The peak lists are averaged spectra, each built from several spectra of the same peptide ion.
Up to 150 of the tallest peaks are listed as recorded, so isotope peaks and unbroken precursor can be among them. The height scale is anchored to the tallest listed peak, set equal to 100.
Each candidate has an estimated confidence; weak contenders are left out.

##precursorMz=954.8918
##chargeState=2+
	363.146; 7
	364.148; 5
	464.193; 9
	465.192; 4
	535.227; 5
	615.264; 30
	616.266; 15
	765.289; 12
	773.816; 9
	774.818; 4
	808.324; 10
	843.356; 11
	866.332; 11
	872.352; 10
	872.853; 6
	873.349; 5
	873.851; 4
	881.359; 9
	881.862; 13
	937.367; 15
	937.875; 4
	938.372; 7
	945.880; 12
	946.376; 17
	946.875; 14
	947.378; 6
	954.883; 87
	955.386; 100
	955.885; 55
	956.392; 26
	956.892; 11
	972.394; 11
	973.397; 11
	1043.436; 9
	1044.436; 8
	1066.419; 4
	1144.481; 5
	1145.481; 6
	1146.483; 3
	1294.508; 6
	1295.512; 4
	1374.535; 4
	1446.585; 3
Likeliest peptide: KGDAAGDPMEATN[Deamidated]DATSQE 99%
Monoisotopic mass: 1907.7691 Da; Bonds covered: 9 of 18; Order not fixed by the main ion series: K1-D7, P8-M9, N13-D14, S17-Q18
Fragment ions:
  363.146 y3
  464.193 y4
  465.192 y4 isotope
  535.227 y5
  615.264 b7
  616.266 b7 isotope
  765.289 y7
  773.816 b16++
  808.324 b17-H2O++
  843.356 b9
  866.332 y8
  872.352 b18-H2O++
  872.853 b18-H2O++ isotope
  873.349 b18-H2O++ 2nd isotope
  873.851 b18-H2O++ 3rd isotope
  881.359 b18++
  881.862 b18++ isotope
  937.367 y9
  938.372 y9 isotope
  945.880 prec-H2O++
  946.376 prec-NH3++
  946.875 prec-NH3++ isotope
  947.378 prec-NH3++ 2nd isotope
  954.883 prec++
  955.386 prec++ isotope
  955.885 prec++ 2nd isotope
  956.392 prec++ 3rd isotope
  972.394 b10
  973.397 b10 isotope
  1043.436 b11
  1044.436 b11 isotope
  1066.419 y10
  1144.481 b12
  1145.481 b12 isotope
  1146.483 b12 2nd isotope
  1294.508 y12
  1295.512 y12 isotope
  1374.535 b14

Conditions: Sample: Zea mays. Fragmented using CID.